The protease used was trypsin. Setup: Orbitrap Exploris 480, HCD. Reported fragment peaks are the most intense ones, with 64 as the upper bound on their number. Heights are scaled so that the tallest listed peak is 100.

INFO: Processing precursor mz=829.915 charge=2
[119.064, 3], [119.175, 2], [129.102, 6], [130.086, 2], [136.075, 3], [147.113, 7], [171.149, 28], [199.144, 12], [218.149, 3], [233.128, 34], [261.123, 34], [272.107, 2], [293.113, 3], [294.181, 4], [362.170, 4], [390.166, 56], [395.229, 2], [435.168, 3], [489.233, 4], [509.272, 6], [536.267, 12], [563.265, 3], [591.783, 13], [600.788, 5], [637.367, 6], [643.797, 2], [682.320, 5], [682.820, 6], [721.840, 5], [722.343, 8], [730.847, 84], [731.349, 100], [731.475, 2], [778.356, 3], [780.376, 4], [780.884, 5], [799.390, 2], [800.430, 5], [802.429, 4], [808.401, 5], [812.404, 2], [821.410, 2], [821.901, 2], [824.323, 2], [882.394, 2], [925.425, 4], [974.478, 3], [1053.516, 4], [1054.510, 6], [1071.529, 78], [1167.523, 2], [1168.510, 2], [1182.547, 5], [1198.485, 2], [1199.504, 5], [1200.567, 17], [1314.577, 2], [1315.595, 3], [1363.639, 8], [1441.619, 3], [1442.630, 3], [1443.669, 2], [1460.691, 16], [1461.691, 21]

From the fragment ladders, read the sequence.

Given a precursor m/z of 829.915 and a charge of 2+, the neutral mass equals 1657.815 Da.

Here is the y series, read from the C-terminus and starting from water plus a proton (19.018):
y1 147.113: +128.095 = K
y2 294.181: +147.068 = F
y3 395.229: +101.048 = T
y4 509.272: +114.043 = N
y5 637.367: +128.095 = K
y6 800.430: +163.063 = Y
y? 974.478: +174.048 = maybe A + C, or S + S; order not shown
y? 1071.529: +97.051 = P
y? 1200.567: +129.038 = E
y? 1363.639: +163.072 = Y
y? 1460.691: +97.052 = P
The last y ion falls 198.13 short of MH+, which corresponds to perhaps V + V

Partial sequence: <198.13>PYEP<174.048>YKNTFK.

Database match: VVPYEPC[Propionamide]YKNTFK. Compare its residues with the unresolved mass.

VV accounts for the 198.13 gap (calc. 198.137).
C[Propionamide] accounts for the 174.048 gap (calc. 174.046).
Peptide mass: 1657.817 Da (calculated).

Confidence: high, 90%
Peak annotations: y1 +K 147.113; y2 +F 294.181; y3 +T 395.229; y4 +N 509.272; y5 +K 637.367; y6 +Y 800.430; y7 +C[Propionamide] 974.478; y8 +P 1071.529; y8++ 536.267; y9 +E 1200.567; y9++ 600.788; y10 +Y 1363.639; y10++ 682.320; y11 +P 1460.691; y11++ 730.847; y12++ +V 780.376; b2 +VV 199.144; y1-H2O 129.102; y1-NH3 130.086; y8-H2O 1053.516; y8-NH3 1054.510; y9-H2O++ 591.783; y11-NH3 1443.669; y11-H2O++ 721.840; a2 171.149; precursor-NH3++ 821.410; internal-PY-CO 233.128; internal-PY 261.123; internal-PC[Propionamide] 272.107; internal-YE 293.113; internal-PYE 390.166; internal-PC[Propionamide]Y 435.168; internal-VPYE 489.233; internal-PC[Propionamide]YK 563.265; internal-PC[Propionamide]YKNT 778.356; internal-PYEPC[Propionamide]Y 824.323; Imm-Y 136.075; y10++ isotope 682.820; y11-H2O++ isotope 722.343; y11++ isotope 731.349; y12++ isotope 780.884; y11 isotope 1461.691